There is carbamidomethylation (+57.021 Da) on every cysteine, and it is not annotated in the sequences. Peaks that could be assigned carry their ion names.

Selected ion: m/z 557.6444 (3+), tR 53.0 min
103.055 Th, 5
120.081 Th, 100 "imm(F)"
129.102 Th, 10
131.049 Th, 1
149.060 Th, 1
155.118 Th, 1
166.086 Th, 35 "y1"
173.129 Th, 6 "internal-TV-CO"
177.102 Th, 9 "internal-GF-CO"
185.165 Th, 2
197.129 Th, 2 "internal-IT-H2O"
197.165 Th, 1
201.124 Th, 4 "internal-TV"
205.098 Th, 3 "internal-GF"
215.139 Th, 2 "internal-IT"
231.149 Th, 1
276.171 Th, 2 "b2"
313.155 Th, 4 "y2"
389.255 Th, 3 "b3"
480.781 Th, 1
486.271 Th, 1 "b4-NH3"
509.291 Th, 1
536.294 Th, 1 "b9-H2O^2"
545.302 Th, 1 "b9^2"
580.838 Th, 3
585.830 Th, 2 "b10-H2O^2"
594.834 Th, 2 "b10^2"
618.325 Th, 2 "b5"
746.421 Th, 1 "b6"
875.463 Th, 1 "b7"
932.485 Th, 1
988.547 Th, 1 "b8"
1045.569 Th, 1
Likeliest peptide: KFINDKEITVIGFF
How sure: 0.99
PTMs: none
Elemental formula: C81H123N17O21
Monoisotopic mass: 1669.9079 Da
Precursor mass error: +2.0 ppm
Share of listed intensity explained: 85%
Cleavages seen: 10 of 13
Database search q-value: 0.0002
Neutral mass: 1669.911 Da

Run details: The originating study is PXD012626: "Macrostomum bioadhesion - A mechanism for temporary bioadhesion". The sample comes from Macrostomum lignano. Footprint, tail tissue or PNA pull-down proteins reduced (DTT), alkylated (iodoacetamide), digested with trypsin, chymotrypsin, V8, LysC or LysN, ZipTip C18 cleanup; nano-HPLC C18 column coupled to Q Exactive. Recorded for this sample: strain: DV1; material: tail tissue; extract: deglycosylated. enzyme=Lys-N. Fragmentation by HCD; spectra measured on Q Exactive.